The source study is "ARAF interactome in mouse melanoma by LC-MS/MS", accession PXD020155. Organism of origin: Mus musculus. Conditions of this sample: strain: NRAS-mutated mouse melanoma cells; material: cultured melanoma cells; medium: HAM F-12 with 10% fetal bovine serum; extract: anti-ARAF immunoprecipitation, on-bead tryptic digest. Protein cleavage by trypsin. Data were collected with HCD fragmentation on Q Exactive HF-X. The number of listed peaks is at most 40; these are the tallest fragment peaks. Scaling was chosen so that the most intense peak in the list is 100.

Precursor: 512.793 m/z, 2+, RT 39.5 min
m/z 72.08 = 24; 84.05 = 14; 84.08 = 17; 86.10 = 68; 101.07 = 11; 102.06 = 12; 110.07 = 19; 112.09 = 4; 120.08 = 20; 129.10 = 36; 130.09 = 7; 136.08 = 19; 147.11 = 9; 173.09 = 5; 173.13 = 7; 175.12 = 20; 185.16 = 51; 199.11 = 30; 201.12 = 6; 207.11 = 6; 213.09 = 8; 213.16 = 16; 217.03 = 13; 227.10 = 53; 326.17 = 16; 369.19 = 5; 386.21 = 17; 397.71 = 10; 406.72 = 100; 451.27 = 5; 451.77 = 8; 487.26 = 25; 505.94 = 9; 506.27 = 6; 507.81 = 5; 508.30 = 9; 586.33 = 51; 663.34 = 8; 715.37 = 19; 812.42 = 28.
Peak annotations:
- y1 +R, 175.12
- y3 +PN, 386.21
- y4 +T, 487.26
- y5 +V, 586.33
- y6 +E, 715.37
- y7 +P, 812.42
- y7 2+, 406.72
- b2 +VL, 213.16
- y3-NH3, 369.19
- y7-H2O 2+, 397.71
- a2, 185.16
- internal VT-CO, 173.13
- internal TP, 199.11
- internal VT, 201.12
- internal PE, 227.10
- internal PEV, 326.17
- V immonium, 72.08
- E-H2O immonium, 84.05
- L/I immonium, 86.10
- E immonium, 102.06
- R-NH3 immonium, 112.09
Likeliest peptide: VLPEVTPNR (confidence 99%)
Modified residues: none | Elemental formula: C45H77N13O14 | Monoisotopic mass: 1023.5713 Da | Backbone bonds with an ion: 6 of 8 | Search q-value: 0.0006 | Protein match: E3 ubiquitin-protein ligase MYCBP2 (Mycbp2, Q7TPH6) | Location: 4136-4144 | Precursor neutral mass: 1023.571 Da | Order not shown by the fragments: V1-L2, P7-N8